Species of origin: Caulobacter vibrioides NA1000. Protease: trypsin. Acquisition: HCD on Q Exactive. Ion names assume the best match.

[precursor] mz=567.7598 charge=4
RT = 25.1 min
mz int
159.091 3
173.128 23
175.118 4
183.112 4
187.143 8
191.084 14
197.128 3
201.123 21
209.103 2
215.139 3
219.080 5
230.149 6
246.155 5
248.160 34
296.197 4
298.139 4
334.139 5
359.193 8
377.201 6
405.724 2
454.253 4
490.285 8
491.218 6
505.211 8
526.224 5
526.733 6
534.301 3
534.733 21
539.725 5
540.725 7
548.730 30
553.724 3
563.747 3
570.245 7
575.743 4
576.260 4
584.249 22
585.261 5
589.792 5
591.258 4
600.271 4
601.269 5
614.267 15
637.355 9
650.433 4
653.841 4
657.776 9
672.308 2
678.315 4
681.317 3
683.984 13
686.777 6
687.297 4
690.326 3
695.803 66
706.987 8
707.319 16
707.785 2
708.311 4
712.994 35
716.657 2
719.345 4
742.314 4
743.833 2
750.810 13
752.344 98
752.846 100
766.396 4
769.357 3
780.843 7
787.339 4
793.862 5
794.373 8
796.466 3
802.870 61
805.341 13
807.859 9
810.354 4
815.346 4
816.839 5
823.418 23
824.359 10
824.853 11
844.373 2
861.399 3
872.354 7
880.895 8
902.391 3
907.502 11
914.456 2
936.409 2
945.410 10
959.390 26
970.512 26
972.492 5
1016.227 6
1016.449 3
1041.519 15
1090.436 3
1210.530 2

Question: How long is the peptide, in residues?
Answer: It has 20 residues.

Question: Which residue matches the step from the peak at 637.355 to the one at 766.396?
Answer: The interval measures 129.041 and matches glutamate (E), residue mass 129.043.

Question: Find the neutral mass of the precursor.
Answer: 2267.010 Da, calculated as (m/z − 1.00728) × 4.

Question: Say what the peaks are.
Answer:
y2 +TK 248.160
y3 +E 377.201
y4 +L 490.285
y5 +F 637.355
y6 +E 766.396
y7 +G 823.418
y9 +AF 1041.519
y10^2 +H 589.792
y18^3 683.984
y19^3 +S 712.994
b2 +MS 219.080
b10 1090.436
y2-H2O 230.149
y3-H2O 359.193
b6-H2O 585.261
a2 191.084
W immonium 159.091

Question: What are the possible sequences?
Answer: MSGNGREWGDHAFGEFLETK
P(correct): 99%

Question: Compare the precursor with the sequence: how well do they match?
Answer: That is an error of +1.6 ppm, since the calculated m/z is 567.7589.

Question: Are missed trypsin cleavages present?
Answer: 1 skipped, after R6.